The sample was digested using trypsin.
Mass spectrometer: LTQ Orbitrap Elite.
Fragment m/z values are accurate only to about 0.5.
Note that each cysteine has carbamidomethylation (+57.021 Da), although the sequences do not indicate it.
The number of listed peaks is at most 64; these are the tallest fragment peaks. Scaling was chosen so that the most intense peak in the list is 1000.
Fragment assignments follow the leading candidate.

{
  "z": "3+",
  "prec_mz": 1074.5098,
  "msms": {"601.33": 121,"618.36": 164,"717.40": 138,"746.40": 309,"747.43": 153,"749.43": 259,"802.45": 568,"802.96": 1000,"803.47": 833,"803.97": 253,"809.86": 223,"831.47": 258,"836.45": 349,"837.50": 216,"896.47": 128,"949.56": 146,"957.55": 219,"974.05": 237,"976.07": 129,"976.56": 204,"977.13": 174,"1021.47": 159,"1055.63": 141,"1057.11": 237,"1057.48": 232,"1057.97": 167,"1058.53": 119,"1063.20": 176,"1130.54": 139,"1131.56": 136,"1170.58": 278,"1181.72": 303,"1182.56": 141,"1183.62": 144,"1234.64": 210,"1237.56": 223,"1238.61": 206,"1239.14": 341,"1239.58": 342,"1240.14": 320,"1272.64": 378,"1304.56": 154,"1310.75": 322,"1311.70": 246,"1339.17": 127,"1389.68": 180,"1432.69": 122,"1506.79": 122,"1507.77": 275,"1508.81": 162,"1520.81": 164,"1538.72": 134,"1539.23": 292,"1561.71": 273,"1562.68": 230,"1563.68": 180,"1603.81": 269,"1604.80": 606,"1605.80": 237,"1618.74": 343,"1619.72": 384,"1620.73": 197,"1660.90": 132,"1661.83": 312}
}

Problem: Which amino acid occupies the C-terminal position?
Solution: Lysine, symbol K.

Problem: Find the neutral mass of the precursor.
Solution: 3220.508 Da [(m/z − 1.00728) × 3].

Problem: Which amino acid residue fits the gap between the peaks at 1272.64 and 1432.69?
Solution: Subtraction gives 160.05, which matches the residue mass of cysteine (C) with carbamidomethylation (160.03).

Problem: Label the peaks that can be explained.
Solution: 618.36 = y5 | 749.43 = y6 +M | 836.45 = y7 +S | 949.56 = y8 +L | 1181.72 = y10 +TM | 1310.75 = y11 +E | 1506.79 = y13 +PV | 1603.81 = y14 +P | 802.45 = y14^2 | 1660.90 = y15 +G | 746.40 = b7 | 1130.54 = b11 | 1272.64 = b13 +AA | 1432.69 = b14 +C | 1561.71 = b15 +E | 1618.74 = b16 +G | 809.86 = b16^2 | 1237.56 = b24^2 | 1183.62 = b12-H2O | 601.33 = y5-NH3 or b12^2 | 747.43 = b7 isotope | 837.50 = y7 isotope | 1182.56 = y10 isotope | 1311.70 = y11 isotope | 1562.68 = b15 isotope | 1619.72 = b16 isotope

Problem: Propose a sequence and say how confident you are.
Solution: LYGGHAFPSAEAACEGPPVETMLSMATWLK
Chance of being right: 99%
Close rivals: -